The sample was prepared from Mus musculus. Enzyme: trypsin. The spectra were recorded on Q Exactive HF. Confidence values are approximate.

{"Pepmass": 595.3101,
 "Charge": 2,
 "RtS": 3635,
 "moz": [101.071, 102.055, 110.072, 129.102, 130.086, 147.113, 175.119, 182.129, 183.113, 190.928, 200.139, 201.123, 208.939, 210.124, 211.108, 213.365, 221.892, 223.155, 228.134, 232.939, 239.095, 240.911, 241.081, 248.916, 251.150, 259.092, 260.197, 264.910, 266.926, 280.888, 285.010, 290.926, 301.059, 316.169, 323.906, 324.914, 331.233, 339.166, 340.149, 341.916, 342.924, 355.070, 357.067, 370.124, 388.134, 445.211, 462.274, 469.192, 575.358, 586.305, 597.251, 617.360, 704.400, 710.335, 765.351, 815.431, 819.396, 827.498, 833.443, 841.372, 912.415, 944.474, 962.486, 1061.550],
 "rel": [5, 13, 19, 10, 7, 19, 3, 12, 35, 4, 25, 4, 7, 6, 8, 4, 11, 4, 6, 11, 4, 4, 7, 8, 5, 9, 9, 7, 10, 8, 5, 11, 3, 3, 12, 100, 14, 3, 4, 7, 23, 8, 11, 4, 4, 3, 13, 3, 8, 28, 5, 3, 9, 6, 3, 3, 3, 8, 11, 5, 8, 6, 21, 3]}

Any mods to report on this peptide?
No modifications to list.

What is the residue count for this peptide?
A total of 10 residues.

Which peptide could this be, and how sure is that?
QVEEEIMALK
P(correct): 99%

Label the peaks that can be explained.
101.07 -> a1; 102.06 -> imm. E; 129.10 -> y1-H2O; 130.09 -> y1-NH3; 147.11 -> y1; 200.14 -> a2; 210.12 -> b2-H2O; 211.11 -> b2-NH3; 228.13 -> b2; 260.20 -> y2; 316.17 -> IMA internal; 331.23 -> y3; 339.17 -> b3-H2O; 340.15 -> b3-NH3; 370.12 -> EEE-H2O internal; 388.13 -> EEE internal; 445.21 -> EIMA internal; 462.27 -> y4; 469.19 -> b4-NH3; 575.36 -> y5; 586.31 -> parent-H2O(2+); 597.25 -> b5-H2O; 704.40 -> y6; 710.34 -> b6-H2O; 815.43 -> y7-H2O; 833.44 -> y7; 841.37 -> b7-H2O; 912.42 -> b8-H2O; 944.47 -> y8-H2O; 962.49 -> y8; 1061.55 -> y9

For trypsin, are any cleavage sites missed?
None.

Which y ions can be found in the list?
y1, y2, y3, y4, y5, y6, y7, y8 and y9.